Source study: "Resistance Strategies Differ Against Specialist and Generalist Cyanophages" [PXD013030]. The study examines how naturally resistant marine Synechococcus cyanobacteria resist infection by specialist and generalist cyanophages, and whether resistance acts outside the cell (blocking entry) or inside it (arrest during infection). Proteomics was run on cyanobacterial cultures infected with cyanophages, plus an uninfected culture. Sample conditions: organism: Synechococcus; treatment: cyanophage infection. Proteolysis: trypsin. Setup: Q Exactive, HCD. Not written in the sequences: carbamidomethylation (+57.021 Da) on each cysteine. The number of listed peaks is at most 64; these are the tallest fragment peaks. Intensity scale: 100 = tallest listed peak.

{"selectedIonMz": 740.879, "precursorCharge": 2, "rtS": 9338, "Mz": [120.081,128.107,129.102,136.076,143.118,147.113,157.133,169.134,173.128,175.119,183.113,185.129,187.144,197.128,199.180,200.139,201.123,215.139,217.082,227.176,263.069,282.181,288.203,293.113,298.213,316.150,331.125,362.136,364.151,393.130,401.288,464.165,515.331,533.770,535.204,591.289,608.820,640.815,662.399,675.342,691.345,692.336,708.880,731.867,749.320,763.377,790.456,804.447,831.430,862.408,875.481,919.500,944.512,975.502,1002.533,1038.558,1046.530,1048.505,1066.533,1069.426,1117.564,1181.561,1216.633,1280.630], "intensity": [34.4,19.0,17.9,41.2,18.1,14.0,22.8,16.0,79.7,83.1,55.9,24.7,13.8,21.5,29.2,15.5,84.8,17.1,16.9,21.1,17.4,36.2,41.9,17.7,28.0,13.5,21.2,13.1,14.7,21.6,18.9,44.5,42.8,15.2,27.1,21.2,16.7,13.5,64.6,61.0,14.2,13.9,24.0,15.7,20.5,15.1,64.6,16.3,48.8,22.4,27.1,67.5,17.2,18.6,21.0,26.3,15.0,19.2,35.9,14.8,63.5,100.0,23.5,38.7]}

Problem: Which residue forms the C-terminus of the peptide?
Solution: Arginine, R.

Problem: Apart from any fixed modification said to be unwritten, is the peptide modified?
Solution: Yes - oxidation on M5.

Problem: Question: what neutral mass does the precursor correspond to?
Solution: Multiplying (m/z − 1.00728) by 2 gives a neutral mass of 1479.743 Da.

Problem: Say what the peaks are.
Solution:
175.119,y1
288.203,y2
401.288,y3
515.331,y4
662.399,y5
790.456,y6
919.500,y7
1066.533,y8
533.770,y8 2+
1181.561,y9
591.289,y9 2+
1280.630,y10
640.815,y10 2+
691.345,y11 2+
201.123,b2
1002.533,y8-CH4SO
1117.564,y9-CH4SO
1216.633,y10-CH4SO
608.820,y10-CH4SO 2+
183.113,b2-H2O
282.181,b3-H2O
173.128,a2
708.880,parent-CH4SO 2+
731.867,parent-H2O 2+
199.180,int LL-CO
227.176,int LL
263.069,int DM[Oxidation]
316.150,int TVD
362.136,int VDM[Oxidation]
120.081,imm F

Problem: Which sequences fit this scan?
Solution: VTVDM[Oxidation]EQFNLLR (high, 99%)

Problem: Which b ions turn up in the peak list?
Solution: b2.

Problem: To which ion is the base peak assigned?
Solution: m/z 1181.561 is due to y9, that is, the last 9 residues (DMEQFNLLR), charge 1+.